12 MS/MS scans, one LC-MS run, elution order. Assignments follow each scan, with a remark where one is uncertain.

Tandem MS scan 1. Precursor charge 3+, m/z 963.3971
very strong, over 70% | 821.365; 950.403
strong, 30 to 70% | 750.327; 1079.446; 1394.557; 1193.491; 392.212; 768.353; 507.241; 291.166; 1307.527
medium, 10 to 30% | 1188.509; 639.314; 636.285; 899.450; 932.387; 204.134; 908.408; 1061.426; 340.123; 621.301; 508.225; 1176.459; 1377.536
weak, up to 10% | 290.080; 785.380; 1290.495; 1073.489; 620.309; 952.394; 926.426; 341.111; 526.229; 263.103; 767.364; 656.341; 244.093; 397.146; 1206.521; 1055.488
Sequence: QGGN(+0.98)GKIEGTFDC(+57.02)ESNNEEANEDTSGK (prob. 0.90)
Mods: deamidation on N4 and carbamidomethylation on C13; Theoretical neutral mass: 2887.1686 Da; Precursor mass error: +0.3 ppm; Precursor neutral mass: 2887.169 Da
Annotated peaks:
mz,ion
204.134,y2
244.093,internal NE
263.103,internal FD
290.080,internal C(+57.02)E
291.166,y3
340.123,b4-H2O
341.111,b4-NH3
392.212,y4
397.146,b5-H2O
507.241,y5
526.229,b6-NH3
636.285,y6
639.314,b7-NH3
656.341,b7
750.327,y7
767.364,b8-H2O
768.353,b8-NH3
785.380,b8
821.365,y8
926.426,b10-NH3
932.387,y9-H2O
950.403,y9
1061.426,y10-H2O
1073.489,b11-NH3
1079.446,y10
1176.459,y11-NH3
1188.509,b12-NH3
1193.491,y11
1290.495,y12-NH3
1307.527,y12
1377.536,y13-NH3
1394.557,y13

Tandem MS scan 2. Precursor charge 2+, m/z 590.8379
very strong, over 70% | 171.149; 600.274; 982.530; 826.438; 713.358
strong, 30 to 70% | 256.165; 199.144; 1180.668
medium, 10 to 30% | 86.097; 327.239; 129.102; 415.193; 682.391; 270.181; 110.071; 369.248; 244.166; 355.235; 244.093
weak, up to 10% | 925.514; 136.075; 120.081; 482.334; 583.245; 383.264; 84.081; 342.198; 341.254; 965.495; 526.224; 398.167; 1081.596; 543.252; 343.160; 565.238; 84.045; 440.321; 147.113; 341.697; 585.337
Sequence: VVGVLLGQND(-18.01)GK (prob. 0.85)
Mods: dehydration on D10; Theoretical neutral mass: 1179.6612 Da; Precursor mass error: +0.1 ppm; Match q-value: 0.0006; Precursor neutral mass: 1179.661 Da
Annotated peaks:
mz,ion
84.045,Imm-Q-NH3
84.081,Imm-K-NH3
86.097,Imm-L/I
129.102,y1-H2O
147.113,y1
171.149,a2
199.144,b2
256.165,b3
270.181,internal GVL
327.239,a4
355.235,b4
369.248,internal VGVL
383.264,internal GVLL
398.167,y4-NH3
415.193,y4
526.224,y5-NH3
543.252,y5
583.245,y6-NH3
600.274,y6
713.358,y7
826.438,y8
925.514,y9
965.495,y10-NH3
982.530,y10
1081.596,y11
1180.668,precursor

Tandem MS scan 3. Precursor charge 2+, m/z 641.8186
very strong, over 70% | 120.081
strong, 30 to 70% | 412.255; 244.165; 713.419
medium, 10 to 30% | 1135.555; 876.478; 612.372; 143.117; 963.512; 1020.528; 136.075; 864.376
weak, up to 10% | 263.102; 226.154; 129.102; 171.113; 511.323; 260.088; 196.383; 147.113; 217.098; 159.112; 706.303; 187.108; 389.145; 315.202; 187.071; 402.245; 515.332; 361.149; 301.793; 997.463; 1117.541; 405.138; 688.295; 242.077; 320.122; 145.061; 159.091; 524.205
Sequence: FN(+0.98)GSYTTVPAPK (prob. 0.99)
Mods: deamidation on N2; Theoretical neutral mass: 1281.6241 Da; Precursor mass error: -1.1 ppm; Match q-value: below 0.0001; Precursor neutral mass: 1281.623 Da
Annotated peaks:
mz,ion
120.081,Imm-F
129.102,y1-H2O
136.075,Imm-Y
145.061,internal GS
147.113,y1
226.154,y2-H2O
242.077,internal N(+0.98)GS-H2O
244.165,y2
260.088,internal N(+0.98)GS
263.102,b2
315.202,y3
320.122,b3
389.145,b4-H2O
412.255,y4
511.323,y5
612.372,y6
713.419,y7
876.478,y8
963.512,y9
1020.528,y10
1117.541,y11-H2O
1135.555,y11

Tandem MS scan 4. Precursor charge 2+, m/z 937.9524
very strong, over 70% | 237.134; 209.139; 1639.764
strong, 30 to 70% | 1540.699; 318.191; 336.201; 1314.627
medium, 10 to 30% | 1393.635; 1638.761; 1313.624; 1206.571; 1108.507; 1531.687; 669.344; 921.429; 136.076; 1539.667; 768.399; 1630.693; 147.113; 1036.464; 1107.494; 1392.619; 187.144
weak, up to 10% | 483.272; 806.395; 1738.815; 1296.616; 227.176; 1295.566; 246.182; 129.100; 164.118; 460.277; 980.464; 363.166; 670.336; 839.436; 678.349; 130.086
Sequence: HVVFGEVADDQSMN(+0.98)VVK (prob. 0.95)
Mods: deamidation on N14; Theoretical neutral mass: 1873.8880 Da; Precursor mass error: +1.2 ppm; Precursor neutral mass: 1873.890 Da
Annotated peaks:
mz,ion
130.086,y1-NH3
147.113,y1
209.139,a2
237.134,b2
246.182,y2
318.191,b3-H2O
336.201,b3
460.277,y4
483.272,b4
669.344,b6
678.349,y6
768.399,b7
806.395,y7
839.436,b8
921.429,y8
1036.464,y9
1107.494,y10
1108.507,y10 M+1
1206.571,y11
1392.619,y13
1638.761,y15

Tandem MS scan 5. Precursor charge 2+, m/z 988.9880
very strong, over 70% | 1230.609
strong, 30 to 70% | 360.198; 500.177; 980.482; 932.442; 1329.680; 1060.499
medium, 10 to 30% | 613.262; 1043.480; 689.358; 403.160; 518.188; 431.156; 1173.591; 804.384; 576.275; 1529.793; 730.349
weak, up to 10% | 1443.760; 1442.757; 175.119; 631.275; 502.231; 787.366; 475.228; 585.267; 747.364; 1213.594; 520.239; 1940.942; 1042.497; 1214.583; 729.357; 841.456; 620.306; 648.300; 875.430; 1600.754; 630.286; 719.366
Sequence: QN(+0.98)GFSLVGIQGADITDGQR (prob. 0.99)
Mods: deamidation on N2; Theoretical neutral mass: 1975.9599 Da; Precursor mass error: +0.8 ppm; Precursor neutral mass: 1975.961 Da
Annotated peaks:
mz,ion
175.119,y1
360.198,y3
431.156,b4-NH3
475.228,y4
518.188,b5-NH3
576.275,y5
620.306,a6
630.286,b6-H2O
631.275,b6-NH3
648.300,b6
689.358,y6
729.357,b7-H2O
730.349,b7-NH3
747.364,b7
787.366,b8-NH3
804.384,b8
875.430,y8
932.442,y9
980.482,precursor-NH3++
1042.497,y10-H2O
1043.480,y10-NH3
1060.499,y10
1173.591,b12
1213.594,y12-NH3
1230.609,y12
1329.680,y13
1442.757,y14
1443.760,y14 M+1
1529.793,y15
1600.754,b16-NH3

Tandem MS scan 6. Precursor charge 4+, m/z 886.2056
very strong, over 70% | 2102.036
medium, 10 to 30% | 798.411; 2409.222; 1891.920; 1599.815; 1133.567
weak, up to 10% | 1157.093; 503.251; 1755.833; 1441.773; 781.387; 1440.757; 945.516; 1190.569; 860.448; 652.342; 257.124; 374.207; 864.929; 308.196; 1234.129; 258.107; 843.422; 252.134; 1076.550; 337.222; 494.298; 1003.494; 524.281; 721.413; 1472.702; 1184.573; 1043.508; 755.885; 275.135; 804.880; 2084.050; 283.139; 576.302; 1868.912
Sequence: LGKIEEQFMGPPIPLYEPLED(-18.01)GRNDNIFISK (prob. 0.20); or LGKIEEQFMGPPIPLYEPLEDGRND(-18.01)NIFISK (prob. 0.20)
Too few site-determining ions to place the modification firmly.
Precursor neutral mass: 3540.793 Da
Annotated peaks for the leading candidate:
mz,ion
252.134,internal GPP
258.107,internal EQ
308.196,internal PPI
374.207,internal PLY
494.298,y4
503.251,internal PLYE
721.413,y6
864.929,y15++
945.516,b8
1076.550,b9
1133.567,b10
1440.757,b13
1599.815,y14
1891.920,y16
2084.050,y18-H2O
2102.036,y18
2409.222,y21

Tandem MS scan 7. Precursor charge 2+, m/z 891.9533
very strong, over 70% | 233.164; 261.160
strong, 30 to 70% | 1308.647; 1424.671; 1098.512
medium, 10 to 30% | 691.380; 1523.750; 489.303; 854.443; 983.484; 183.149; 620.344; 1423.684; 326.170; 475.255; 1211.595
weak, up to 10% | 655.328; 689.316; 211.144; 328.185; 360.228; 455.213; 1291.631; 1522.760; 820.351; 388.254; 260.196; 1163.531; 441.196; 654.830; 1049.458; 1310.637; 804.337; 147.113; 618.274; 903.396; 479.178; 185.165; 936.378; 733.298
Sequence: FLVDPIDEYAMTQLK (prob. 0.99)
Mods: none; Theoretical neutral mass: 1781.8910 Da; Precursor mass error: +0.6 ppm; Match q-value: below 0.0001; Precursor neutral mass: 1781.892 Da; Peptide ends: one end was not made by the enzyme
Annotated peaks:
mz,ion
147.113,y1
183.149,internal PI-CO
211.144,internal PI
233.164,a2
260.196,y2
261.160,b2
326.170,internal DPI
328.185,internal LVD
360.228,b3
388.254,y3
441.196,internal DPID
455.213,internal PIDE
475.255,b4
479.178,internal DEYA
489.303,y4
618.274,internal PIDEY
620.344,y5
654.830,y11++
689.316,internal PIDEYA
691.380,y6
854.443,y7
983.484,y8
1098.512,y9
1211.595,y10
1291.631,y11-NH3
1308.647,y11
1423.684,y12

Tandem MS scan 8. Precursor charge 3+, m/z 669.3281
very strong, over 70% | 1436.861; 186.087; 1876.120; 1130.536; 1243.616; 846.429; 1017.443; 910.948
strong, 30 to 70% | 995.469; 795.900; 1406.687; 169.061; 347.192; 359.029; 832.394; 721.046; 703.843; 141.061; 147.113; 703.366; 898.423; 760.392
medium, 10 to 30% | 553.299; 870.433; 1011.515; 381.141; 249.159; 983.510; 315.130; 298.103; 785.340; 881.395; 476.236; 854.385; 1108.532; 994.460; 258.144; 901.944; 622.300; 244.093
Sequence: unidentified
Precursor neutral mass: 2004.962 Da

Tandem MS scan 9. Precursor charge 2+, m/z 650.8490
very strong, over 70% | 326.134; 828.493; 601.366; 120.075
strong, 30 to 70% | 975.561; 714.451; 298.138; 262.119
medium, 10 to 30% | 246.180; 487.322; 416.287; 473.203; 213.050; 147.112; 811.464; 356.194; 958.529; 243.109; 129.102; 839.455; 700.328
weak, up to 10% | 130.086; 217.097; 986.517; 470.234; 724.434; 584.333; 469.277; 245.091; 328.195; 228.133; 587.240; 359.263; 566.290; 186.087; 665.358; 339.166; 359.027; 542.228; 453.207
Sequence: D(-18.01)DLFNINAGIVK (prob. 0.45); or DD(-18.01)LFNINAGIVK (prob. 0.45)
Too few site-determining ions to place the modification firmly.
Precursor neutral mass: 1299.683 Da
Annotated peaks for the leading candidate:
mz,ion
129.102,y1-H2O
130.086,y1-NH3
147.112,y1
186.087,internal NA
213.050,b2
228.133,internal NI
243.109,internal NAG
246.180,y2
262.119,internal FN
298.138,a3
326.134,b3
356.194,internal INAG
359.263,y3
416.287,y4
473.203,b4
487.322,y5
584.333,y6-NH3
587.240,b5
601.366,y6
700.328,b6
714.451,y7
811.464,y8-NH3
828.493,y8
958.529,y9-NH3
975.561,y9

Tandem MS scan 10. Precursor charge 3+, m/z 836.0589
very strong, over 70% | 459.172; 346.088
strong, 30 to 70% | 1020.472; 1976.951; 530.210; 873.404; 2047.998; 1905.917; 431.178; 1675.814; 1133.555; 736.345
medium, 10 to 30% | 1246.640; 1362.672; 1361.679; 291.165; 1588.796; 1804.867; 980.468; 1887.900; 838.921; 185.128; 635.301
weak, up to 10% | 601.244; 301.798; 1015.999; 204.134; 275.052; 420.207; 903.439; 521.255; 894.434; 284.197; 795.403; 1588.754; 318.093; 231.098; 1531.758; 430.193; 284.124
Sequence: C(+39.99)MALAATESGGIDLLFHTNTESGK (prob. 0.75)
Precursor neutral mass: 2505.155 Da
Annotated peaks:
mz,ion
185.128,internal AL
204.134,y2
231.098,internal TE
275.052,b2
291.165,y3
318.093,a3
346.088,b3
420.207,y4
431.178,a4
459.172,b4
521.255,y5
530.210,b5
601.244,b6
635.301,y6
736.345,y7
873.404,y8
980.468,y19-NH3++
1020.472,y9
1133.555,y10
1246.640,y11
1531.758,y14
1588.796,y15
1675.814,y16
1804.867,y17
1887.900,y18-H2O
1905.917,y18
1976.951,y19
2047.998,y20

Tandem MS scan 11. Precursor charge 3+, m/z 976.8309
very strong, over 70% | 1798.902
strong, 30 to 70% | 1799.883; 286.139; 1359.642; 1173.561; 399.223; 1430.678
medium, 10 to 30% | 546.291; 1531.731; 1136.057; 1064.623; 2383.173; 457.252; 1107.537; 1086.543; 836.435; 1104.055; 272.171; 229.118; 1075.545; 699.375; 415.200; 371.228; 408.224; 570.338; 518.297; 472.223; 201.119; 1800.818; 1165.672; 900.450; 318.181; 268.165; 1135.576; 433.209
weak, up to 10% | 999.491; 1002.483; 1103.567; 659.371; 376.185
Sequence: not identified
Precursor neutral mass: 2927.471 Da

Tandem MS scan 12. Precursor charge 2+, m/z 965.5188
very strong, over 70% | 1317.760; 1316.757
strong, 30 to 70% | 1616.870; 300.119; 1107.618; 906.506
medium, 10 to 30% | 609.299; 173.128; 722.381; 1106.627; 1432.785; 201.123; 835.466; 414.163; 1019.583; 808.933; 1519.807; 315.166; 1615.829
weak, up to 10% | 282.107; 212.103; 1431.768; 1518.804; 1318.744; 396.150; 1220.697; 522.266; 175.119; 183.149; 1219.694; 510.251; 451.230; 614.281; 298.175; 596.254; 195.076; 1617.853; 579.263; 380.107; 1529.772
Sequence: SLNPSDPISLALLSAFER (prob. 0.99)
Mods: none; Theoretical neutral mass: 1929.0207 Da; Precursor mass error: +1.2 ppm; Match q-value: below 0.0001; Precursor neutral mass: 1929.023 Da; Peptide ends: one end was not made by the enzyme
Annotated peaks:
mz,ion
173.128,a2
175.119,y1
201.123,b2
212.103,internal NP
282.107,internal PSD-H2O
298.175,internal PIS
300.119,internal PSD
315.166,b3
414.163,internal NPSD
451.230,y3
510.251,internal PSDPI
522.266,y4
609.299,y5
614.281,b6
722.381,y6
835.466,y7
906.506,y8
1019.583,y9
1106.627,y10
1219.694,y11
1220.697,y11 M+1
1316.757,y12
1317.760,y12 M+1
1431.768,y13
1518.804,y14
1519.807,y14 M+1

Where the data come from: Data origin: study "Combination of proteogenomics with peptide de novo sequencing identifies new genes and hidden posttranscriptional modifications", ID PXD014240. The sample material stems from Sordaria macrospora. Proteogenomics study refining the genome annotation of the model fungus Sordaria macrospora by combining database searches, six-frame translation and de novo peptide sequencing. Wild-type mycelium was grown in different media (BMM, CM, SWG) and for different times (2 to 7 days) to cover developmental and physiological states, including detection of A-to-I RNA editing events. Digestion was done with trypsin.